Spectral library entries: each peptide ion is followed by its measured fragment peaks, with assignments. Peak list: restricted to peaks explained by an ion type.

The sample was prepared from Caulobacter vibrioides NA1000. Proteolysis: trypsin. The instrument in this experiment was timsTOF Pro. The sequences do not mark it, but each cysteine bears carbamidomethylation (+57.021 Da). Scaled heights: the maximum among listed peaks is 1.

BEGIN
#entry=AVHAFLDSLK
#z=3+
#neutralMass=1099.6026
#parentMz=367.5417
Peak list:
308.173;1.00 [b3]
379.209;0.81 [b4]
462.255;0.67 [y4]
526.274;0.41 [b5]
290.160;0.30 [b3-18]
347.227;0.28 [y3]
793.443;0.15 [y7]
498.283;0.13 [a5]
209.102;0.12 [internal HA]
639.371;0.10 [b6]
429.232;0.09 [internal LDSL]
754.385;0.07 [b7]
END
ID confidence: firm, 99%

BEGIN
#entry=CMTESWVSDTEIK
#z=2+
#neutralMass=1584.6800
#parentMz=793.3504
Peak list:
791.413;1.00 [y7]
1585.691;0.72 [prec]
692.346;0.64 [y6]
1294.632;0.41 [y11]
393.126;0.36 [b3]
1064.529;0.35 [y9]
522.170;0.30 [b4]
977.496;0.30 [y8]
292.079;0.25 [b2]
264.084;0.23 [a2]
1194.574;0.21 [y10+i]
504.158;0.19 [b4-18]
373.189;0.16 [internal SWV]
1193.568;0.14 [y10]
605.320;0.14 [y5]
END
ID confidence: firm, 99%